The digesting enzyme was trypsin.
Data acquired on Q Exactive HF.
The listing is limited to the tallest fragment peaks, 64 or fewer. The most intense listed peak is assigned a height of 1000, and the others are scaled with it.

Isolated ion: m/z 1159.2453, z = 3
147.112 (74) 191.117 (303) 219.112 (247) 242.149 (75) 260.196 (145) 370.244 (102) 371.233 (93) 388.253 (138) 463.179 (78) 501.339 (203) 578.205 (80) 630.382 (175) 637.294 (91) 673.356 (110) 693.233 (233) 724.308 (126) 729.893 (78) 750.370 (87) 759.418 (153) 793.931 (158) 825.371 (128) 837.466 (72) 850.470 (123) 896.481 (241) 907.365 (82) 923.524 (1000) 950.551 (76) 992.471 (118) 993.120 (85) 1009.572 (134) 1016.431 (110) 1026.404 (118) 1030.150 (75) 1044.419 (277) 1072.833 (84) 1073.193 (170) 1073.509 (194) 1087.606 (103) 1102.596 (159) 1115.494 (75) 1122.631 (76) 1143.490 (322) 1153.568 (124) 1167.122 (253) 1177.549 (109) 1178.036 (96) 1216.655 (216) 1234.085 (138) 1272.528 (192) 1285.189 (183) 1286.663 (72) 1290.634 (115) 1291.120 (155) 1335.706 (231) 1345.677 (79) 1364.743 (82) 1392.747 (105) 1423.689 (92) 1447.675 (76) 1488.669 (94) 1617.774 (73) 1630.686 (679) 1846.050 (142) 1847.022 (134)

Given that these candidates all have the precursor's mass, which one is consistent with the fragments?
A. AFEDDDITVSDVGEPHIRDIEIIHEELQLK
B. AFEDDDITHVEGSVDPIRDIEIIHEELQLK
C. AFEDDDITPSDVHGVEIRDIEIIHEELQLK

B
The counts of b and y ions that match are 20 for A, 29 for B and 20 for C.

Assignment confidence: 0.99
Identified fragments: y1 at 147.11, a2 at 191.12, b2 at 219.11, int LQ at 242.15, y2 at 260.20, y3-H2O at 370.24, y3-NH3 at 371.23, y3 at 388.25, b4 at 463.18, y4 at 501.34, b5 at 578.21, y5 at 630.38, b6 at 693.23, y6 at 759.42, y7 at 896.48, b8 at 907.37, y15++ at 923.52, y8 at 1009.57, a9 at 1016.43, b9-H2O at 1026.40, b9 at 1044.42, y19++ at 1102.60, a10 at 1115.49, y9 at 1122.63, b10 at 1143.49, p-NH3+++ at 1153.57, y20++ at 1167.12, b21++ at 1177.55, y21++ at 1216.66, b22++ at 1234.09, b11 at 1272.53, y22++ at 1285.19, b23++ at 1290.63, y23++ at 1335.71, b25++ at 1423.69, b15 at 1630.69, y15 at 1846.05